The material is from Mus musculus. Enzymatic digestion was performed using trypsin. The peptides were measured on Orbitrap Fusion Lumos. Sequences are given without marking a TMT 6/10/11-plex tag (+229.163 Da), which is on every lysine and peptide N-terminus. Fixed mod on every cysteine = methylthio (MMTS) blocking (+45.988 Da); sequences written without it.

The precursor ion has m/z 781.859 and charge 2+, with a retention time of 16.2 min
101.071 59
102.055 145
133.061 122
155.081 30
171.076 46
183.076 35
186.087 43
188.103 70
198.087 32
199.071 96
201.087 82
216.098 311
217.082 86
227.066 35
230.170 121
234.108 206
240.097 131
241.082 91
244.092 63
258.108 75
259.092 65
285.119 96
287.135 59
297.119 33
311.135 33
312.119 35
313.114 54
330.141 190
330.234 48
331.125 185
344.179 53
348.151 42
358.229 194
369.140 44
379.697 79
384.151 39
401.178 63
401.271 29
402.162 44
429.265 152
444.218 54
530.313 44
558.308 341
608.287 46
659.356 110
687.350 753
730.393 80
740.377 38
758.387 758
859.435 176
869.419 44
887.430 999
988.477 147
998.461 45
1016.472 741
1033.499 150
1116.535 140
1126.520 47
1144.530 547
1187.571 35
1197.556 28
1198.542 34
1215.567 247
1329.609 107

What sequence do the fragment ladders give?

The 2+ precursor at m/z 781.859 corresponds to a neutral mass of 1561.703 Da.

The y series is read from the C-terminus and starts from water plus a proton (19.018):
y1 133.061: +114.043 = N
y2 234.108: +101.047 = T
y3 348.151: +114.043 = N
Subtracting the last y ion from MH+: 1214.56 = a gap, not read here

b-ion ladder, read starting at the N-terminus, from a single proton (1.007):
b1 358.229: +357.222 = Q with the terminal +229.16
b2 429.265: +71.036 = A
b3 558.308: +129.043 = E
b4 687.350: +129.042 = E
b5 758.387: +71.037 = A
b6 887.430: +129.043 = E
b7 1016.472: +129.042 = E
b8 1144.530: +128.058 = Q
b9 1215.567: +71.037 = A
b10 1329.609: +114.042 = N
From the last b ion to the whole peptide (MH+ - H2O): 215.09 = a gap, perhaps N + T, or Q + S

The peptide comes out as QAEEAEEQANTN, calculated mass 1561.706 Da.

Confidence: 99%
Fragment matches: imm. Q = 101.07 | imm. E = 102.06 | y1 = 133.06 | internal AE-H2O = 183.08 | internal AN = 186.09 | internal AE = 201.09 | y2-H2O = 216.10 | y2-NH3 = 217.08 | whole tag = 230.17 | y2 = 234.11 | internal EQ-H2O = 240.10 | internal EE-H2O = 241.08 | internal EQ = 258.11 | internal EE = 259.09 | internal ANT = 287.14 | y3-H2O = 330.14 | a1 = 330.23 | y3-NH3 = 331.13 | y3 = 348.15 | b1 = 358.23 | y4-H2O = 401.18 | a2 = 401.27 | y4-NH3 = 402.16 | b2 = 429.27 | a3 = 530.31 | b3 = 558.31 | a4 = 659.36 | b4 = 687.35 | a5 = 730.39 | b5-H2O = 740.38 | b5 = 758.39 | a6 = 859.44 | b6-H2O = 869.42 | b6 = 887.43 | a7 = 988.48 | b7-H2O = 998.46 | b7 = 1016.47 | a8 = 1116.54 | b8-H2O = 1126.52 | b8 = 1144.53 | a9 = 1187.57 | b9-H2O = 1197.56 | b9-NH3 = 1198.54 | b9 = 1215.57 | b10 = 1329.61